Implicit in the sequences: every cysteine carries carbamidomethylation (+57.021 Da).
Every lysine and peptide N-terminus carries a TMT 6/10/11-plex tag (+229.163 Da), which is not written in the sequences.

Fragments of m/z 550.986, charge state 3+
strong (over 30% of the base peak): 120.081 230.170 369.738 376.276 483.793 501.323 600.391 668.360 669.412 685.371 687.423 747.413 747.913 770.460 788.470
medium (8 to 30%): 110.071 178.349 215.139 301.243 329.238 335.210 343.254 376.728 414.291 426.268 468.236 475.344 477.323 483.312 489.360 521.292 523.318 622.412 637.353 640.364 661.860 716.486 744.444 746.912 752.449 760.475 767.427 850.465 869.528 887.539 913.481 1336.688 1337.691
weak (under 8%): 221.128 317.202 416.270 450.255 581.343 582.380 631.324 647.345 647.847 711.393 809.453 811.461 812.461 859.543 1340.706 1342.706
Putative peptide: VSGPDLDLNLK with a sodium ion in place of a proton (+21.982 Da) (unlocalised)
Match confidence: 0.90
From protein: Neuroblast differentiation-associated protein AHNAK (AHNAK, Q09666)
Protein positions: 5297-5307
Neutral mass: 1649.936 Da
Marked peaks:
cleaved tag 230.170
a1 301.243
b1 329.238
y1 376.276
b2 416.270
y6^2 483.793
y2 489.360
y10^2 661.860
b5 685.371
y4 716.486

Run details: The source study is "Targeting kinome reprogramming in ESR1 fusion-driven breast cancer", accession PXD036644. Species in the dataset: Homo sapiens and Mus musculus. Sample details: material: patient-derived xenograft tumor; clinical group: ER-positive breast cancer; fraction: 05. Proteolytic enzyme: trypsin. These are HCD spectra acquired on LTQ Orbitrap.